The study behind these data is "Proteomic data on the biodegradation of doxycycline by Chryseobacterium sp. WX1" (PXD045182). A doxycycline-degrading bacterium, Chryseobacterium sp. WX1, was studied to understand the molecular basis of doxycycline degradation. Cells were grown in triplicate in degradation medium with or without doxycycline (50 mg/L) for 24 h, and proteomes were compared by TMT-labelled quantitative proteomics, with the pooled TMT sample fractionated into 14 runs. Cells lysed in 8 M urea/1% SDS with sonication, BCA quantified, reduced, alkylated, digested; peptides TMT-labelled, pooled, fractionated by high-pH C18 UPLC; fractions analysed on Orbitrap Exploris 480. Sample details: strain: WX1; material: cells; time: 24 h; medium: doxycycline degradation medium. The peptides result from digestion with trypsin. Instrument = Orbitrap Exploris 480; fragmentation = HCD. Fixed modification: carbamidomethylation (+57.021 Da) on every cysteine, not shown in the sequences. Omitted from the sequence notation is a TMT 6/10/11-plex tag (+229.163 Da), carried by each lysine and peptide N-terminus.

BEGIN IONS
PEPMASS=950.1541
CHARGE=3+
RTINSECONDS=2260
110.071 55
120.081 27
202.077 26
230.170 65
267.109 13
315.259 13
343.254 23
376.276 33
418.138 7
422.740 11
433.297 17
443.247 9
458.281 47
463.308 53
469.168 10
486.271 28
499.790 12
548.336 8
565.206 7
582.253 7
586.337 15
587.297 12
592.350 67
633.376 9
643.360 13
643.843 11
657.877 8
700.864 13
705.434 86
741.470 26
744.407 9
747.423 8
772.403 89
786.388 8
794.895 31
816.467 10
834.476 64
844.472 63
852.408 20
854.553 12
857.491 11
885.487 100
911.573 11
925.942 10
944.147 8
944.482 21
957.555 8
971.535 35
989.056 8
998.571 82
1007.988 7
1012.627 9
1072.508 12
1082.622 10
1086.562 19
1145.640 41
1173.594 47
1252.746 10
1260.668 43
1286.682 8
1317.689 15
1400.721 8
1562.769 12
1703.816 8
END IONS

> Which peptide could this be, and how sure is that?
IDQGEIIFN(deam)GMNISDHEIESK
Estimated probability: 0.99
Next best: none close

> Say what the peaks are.
b6 885.49
b5 772.40
y4 705.43
b7 998.57
y3 592.35
tag ion 230.17
y5 834.48
H immonium 110.07
y2 463.31
y8 1173.59
b2 458.28
b9 1260.67
b8 1145.64
y6 971.54
y1 376.28
y12^2 794.90
y6^2 486.27
F immonium 120.08
b1 343.25
prec-17^3 944.48
y13^2 852.41
y7 1086.56
b3 586.34
b10 1317.69
a1 315.26
internal HE 267.11
y10^2 700.86
b4 643.36
y8^2 587.30
b17^2 1072.51
b12 1562.77
y9^2 643.84
a6 857.49
y14^2 925.94
internal SDHE 469.17
y5-18 816.47
a5 744.41
y13 1703.82
prec-18^3 944.15
y12-17^2 786.39
y10 1400.72
y9 1286.68
b16^2 1007.99
internal N(deam)GMN 418.14